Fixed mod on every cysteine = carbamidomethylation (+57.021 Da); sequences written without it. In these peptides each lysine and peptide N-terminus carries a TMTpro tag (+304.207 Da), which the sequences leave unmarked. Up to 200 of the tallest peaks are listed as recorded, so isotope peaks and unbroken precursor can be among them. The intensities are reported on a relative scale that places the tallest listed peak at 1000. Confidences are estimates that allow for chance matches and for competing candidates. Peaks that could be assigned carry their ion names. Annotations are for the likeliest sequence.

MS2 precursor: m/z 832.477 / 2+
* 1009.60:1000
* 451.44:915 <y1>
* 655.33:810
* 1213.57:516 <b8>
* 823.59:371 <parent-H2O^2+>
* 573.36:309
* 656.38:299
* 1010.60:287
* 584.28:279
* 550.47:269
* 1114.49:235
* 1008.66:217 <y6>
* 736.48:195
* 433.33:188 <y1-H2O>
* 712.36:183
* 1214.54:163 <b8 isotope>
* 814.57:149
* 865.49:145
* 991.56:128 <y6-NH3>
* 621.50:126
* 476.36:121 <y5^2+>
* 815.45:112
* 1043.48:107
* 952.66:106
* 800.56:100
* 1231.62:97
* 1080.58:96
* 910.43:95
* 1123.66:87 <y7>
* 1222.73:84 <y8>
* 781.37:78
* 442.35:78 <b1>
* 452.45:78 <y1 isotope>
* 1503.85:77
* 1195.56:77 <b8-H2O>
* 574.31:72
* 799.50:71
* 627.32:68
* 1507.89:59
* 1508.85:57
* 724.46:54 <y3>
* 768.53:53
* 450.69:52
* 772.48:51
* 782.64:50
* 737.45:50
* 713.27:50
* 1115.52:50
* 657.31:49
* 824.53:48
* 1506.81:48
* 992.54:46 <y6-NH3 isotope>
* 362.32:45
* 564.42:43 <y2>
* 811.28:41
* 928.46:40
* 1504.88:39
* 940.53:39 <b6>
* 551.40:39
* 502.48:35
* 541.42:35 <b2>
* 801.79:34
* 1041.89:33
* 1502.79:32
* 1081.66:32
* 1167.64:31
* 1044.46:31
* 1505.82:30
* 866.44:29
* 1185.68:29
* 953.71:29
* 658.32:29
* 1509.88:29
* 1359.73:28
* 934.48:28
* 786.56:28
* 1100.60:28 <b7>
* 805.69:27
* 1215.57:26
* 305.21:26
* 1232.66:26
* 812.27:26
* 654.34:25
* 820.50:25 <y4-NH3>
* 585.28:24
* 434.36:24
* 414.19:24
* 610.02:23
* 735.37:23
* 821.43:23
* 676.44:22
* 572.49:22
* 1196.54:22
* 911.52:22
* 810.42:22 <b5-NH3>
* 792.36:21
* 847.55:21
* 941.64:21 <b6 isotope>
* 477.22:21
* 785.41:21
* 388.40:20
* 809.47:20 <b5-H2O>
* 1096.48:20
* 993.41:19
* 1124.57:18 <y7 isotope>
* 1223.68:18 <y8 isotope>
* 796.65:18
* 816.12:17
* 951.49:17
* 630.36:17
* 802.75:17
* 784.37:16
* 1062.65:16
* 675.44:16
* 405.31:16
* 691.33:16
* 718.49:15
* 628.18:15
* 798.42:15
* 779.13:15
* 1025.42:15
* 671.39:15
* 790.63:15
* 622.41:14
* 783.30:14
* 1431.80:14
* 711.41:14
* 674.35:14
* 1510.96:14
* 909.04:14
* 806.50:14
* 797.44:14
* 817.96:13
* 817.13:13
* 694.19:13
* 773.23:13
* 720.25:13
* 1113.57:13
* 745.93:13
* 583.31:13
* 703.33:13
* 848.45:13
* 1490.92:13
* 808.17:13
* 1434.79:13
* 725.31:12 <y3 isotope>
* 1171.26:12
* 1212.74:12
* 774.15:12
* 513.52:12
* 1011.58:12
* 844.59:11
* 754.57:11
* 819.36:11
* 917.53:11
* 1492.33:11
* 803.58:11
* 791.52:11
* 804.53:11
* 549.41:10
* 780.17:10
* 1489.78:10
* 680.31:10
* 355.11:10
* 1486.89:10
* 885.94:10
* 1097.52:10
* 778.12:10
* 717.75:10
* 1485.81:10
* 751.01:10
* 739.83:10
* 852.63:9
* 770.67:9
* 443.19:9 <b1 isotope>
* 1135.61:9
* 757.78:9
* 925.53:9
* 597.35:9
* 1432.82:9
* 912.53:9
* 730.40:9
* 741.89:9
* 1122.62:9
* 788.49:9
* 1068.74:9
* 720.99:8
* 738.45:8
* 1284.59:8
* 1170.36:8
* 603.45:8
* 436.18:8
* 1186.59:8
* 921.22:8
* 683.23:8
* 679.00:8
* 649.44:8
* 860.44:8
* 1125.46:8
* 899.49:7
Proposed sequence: HVDGNLCIK (confidence 0.99)
Mods: only the fixed ones; Theoretical neutral mass: 1662.9373 Da; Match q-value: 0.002; Taxon: Rattus norvegicus; Measured neutral mass: 1662.939 Da; Order not shown by the fragments: N5-L6

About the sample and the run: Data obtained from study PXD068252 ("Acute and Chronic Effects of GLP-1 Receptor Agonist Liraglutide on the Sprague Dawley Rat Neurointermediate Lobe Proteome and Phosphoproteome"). The origin of the sample is Rattus norvegicus. Experimental condition: material: neurointermediate lobe of pituitary; strain: Sprague Dawley; fraction: 10. Peptides were generated by digestion with trypsin. Acquisition: CID on Orbitrap Fusion Lumos. The fragment scans are low resolution (about ±0.5 m/z).